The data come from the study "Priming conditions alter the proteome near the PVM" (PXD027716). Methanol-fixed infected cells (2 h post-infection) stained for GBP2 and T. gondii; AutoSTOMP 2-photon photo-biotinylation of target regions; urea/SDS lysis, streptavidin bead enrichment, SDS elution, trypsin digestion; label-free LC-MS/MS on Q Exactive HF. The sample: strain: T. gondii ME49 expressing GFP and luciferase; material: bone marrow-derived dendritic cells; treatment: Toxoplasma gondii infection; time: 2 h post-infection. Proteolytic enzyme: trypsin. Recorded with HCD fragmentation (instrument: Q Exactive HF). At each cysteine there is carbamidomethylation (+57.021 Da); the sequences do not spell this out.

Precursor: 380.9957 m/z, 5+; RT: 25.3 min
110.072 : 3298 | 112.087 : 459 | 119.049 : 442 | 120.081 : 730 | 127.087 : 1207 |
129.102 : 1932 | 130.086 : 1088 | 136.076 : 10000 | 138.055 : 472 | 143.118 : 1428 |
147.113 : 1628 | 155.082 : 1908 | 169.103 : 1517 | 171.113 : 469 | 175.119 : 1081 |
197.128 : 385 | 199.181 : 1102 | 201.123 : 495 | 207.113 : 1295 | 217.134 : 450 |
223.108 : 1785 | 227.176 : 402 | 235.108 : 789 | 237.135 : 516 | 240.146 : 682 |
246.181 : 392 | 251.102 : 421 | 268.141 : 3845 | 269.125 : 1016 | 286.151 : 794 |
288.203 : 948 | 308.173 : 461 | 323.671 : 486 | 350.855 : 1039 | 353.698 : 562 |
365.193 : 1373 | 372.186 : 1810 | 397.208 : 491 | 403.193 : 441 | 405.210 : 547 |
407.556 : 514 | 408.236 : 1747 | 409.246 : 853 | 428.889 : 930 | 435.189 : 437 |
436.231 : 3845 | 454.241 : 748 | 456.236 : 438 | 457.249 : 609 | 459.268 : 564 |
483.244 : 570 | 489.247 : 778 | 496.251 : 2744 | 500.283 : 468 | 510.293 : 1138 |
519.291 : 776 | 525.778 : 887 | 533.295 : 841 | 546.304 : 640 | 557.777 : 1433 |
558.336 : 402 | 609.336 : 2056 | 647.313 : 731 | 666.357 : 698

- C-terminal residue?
  Lysine, written K.

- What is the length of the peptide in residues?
  16 residues in total.

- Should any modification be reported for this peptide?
  Yes, oxidation on M11.

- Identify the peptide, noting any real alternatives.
  ERPAYAVHGNM(+15.99)LHYVK [99%]

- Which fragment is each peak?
  y1	147.113
y2	246.181
y3	409.246
y4	546.304
y8^2	489.247
y9^2	557.777
y9^3	372.186
y10^3	405.210
y11^3	428.889
y12^3	483.244
b2	286.151
b4	454.241
y1-H2O	129.102
y1-NH3	130.086
y8-CH4SO^2	457.249
y9-CH4SO^2	525.778
b2-H2O	268.141
b2-NH3	269.125
b3-H2O	365.193
b4-H2O	436.231
AV-CO internal	143.118
AV internal	171.113
AY-CO internal	207.113
AY internal	235.108
VH internal	237.135
AVH internal	308.173
imm. H	110.072
imm. R-NH3	112.087
imm. Y	136.076

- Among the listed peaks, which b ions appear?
  b2 and b4.

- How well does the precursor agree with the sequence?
  Since the calculated m/z is 380.9956, the error works out to +0.4 ppm.

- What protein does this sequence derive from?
  Coatomer subunit alpha (Copa, Q8CIE6), residues 322 to 337.